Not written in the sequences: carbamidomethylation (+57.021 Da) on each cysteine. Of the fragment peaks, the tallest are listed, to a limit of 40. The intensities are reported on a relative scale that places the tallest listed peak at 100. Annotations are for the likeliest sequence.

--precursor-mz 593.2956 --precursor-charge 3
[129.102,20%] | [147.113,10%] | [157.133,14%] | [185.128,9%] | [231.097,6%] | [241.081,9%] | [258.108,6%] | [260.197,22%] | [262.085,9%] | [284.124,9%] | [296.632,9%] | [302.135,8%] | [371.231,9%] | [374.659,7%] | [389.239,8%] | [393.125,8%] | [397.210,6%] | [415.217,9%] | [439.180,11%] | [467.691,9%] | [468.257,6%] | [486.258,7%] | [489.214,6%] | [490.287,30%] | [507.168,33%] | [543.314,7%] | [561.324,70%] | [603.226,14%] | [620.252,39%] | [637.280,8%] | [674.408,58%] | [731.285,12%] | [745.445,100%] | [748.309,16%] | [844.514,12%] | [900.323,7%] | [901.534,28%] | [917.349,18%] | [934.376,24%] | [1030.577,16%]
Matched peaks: 147.11: y1, 260.20: y2, 389.24: y3, 490.29: y4, 561.32: y5, 674.41: y6, 745.45: y7, 844.51: y8, 901.53: y9, 1030.58: y10, 262.09: b2, 393.13: b3, 507.17: b4, 620.25: b5, 748.31: b6, 934.38: b8, 129.10: y1-H2O, 371.23: y3-H2O, 543.31: y5-H2O, 603.23: b5-NH3, 731.29: b6-NH3, 917.35: b8-NH3, 157.13: AL-CO internal, 185.13: AL internal, 231.10: TE internal, 258.11: QE internal, 284.12: ATE-H2O internal, 302.14: ATE internal, 415.22: LATE internal
Candidate peptides:
* M(+15.99)NMNLQEGVALATELK, 98%
Theoretical neutral mass: 1776.8750 Da; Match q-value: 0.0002; Protein match: Triosephosphate isomerase (tpiA_2, D8DVS6); Measured neutral mass: 1776.865 Da; Residues whose order the peaks leave open: M1-N2

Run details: Sample origin: Segatella baroniae B14. Prevotella bryantii B14 was grown anaerobically with or without monensin (ethanol vehicle control) and sampled over 72 h for label-free proteomics. The design compares monensin-treated and control cultures across time points, with triplicate cultures. Sample conditions: strain: B14; material: cells; medium: M2-B. Cleavage enzyme: trypsin. The peptide ions were fragmented by HCD; the mass spectrometer was Q Exactive HF.